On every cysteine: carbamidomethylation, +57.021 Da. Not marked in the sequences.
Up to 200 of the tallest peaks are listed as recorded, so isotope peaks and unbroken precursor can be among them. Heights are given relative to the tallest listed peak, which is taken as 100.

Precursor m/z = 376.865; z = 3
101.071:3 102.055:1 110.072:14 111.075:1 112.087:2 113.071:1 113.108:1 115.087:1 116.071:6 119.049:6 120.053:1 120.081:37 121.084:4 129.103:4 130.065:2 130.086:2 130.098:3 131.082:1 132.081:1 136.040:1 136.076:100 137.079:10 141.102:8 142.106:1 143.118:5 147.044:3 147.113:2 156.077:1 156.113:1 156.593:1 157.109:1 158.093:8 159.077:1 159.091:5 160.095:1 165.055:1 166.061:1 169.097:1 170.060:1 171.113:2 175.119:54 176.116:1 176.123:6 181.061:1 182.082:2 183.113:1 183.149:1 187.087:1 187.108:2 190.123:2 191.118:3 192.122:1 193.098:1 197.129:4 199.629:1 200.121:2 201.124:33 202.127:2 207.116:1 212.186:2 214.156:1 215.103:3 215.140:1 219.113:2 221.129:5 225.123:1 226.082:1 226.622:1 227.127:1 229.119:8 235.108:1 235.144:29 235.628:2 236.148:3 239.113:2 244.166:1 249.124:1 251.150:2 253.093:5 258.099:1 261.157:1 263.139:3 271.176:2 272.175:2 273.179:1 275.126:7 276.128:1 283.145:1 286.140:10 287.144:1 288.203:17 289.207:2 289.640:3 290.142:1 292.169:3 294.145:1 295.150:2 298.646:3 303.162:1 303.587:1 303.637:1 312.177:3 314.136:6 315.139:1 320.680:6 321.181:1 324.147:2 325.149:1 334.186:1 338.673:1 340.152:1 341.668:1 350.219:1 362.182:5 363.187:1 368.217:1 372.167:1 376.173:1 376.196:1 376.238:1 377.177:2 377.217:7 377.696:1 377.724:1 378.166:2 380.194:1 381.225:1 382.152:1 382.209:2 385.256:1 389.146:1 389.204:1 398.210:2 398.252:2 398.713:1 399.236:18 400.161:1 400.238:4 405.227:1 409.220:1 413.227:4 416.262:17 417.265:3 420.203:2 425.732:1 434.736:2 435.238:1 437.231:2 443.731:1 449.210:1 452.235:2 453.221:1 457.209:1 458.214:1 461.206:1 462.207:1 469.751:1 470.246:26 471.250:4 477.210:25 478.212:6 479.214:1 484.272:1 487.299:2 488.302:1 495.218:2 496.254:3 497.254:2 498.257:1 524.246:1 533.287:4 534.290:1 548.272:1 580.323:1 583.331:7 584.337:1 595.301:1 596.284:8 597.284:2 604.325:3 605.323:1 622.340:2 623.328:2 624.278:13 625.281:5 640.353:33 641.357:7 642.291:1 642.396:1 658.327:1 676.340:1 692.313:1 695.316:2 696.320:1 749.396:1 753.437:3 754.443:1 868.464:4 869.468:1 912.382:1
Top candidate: EIHDFAQLR, probability 99%
PTMs: none
Chemical formula: C50H77N15O15
Intensity explained: 33%
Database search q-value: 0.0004
Source protein: Paladin (Pald1, P70261)
Location: 214-222
Ion assignments:
  175.119 y1
  120.081 imm F
  477.210 b4-H2O
  399.236 y3-NH3
  288.203 y2
  416.262 y3
  110.072 imm H
  624.278 b5-H2O
  158.093 y1-NH3
  176.123 y1 M+1
  478.212 b4-H2O M+1
  362.182 b3-H2O
  625.281 b5-H2O M+1
  121.084 imm F M+1
  400.238 y3-NH3 M+1
  101.071 imm Q
  417.265 y3 M+1
  112.087 imm R-NH3
  487.299 y4
  495.218 b4
  289.207 y2 M+1
  200.121 y3-NH3^2+
  271.176 y2-NH3
  398.252 y3-H2O
  695.316 b6-H2O
  157.109 y1-H2O
  642.291 b5
  102.055 a1
  215.140 a2
  111.075 imm H M+1
  380.194 b3
  749.396 y6
  696.320 b6-H2O M+1
  443.731 y7^2+
  400.161 int. HDF
  363.187 b3-H2O M+1
  479.214 b4-H2O M+2
  225.123 b2-H2O
  488.302 y4 M+1
Probably mixed in: YVDLGLGTHR/3 at m/z 377.54, with b2 263.139, y2 312.177, b3 378.166, y3 413.227, y4 470.246, b5 548.272, y5 583.331, y6 640.353, y7 753.437, y8 868.464

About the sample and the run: The sample was obtained from Mus musculus. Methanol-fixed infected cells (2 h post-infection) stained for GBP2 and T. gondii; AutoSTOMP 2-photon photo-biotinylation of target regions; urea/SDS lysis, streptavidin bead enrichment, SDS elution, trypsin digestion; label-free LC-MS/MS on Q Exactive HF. Proteolysis was carried out with trypsin. Instrument = Q Exactive HF; fragmentation = HCD.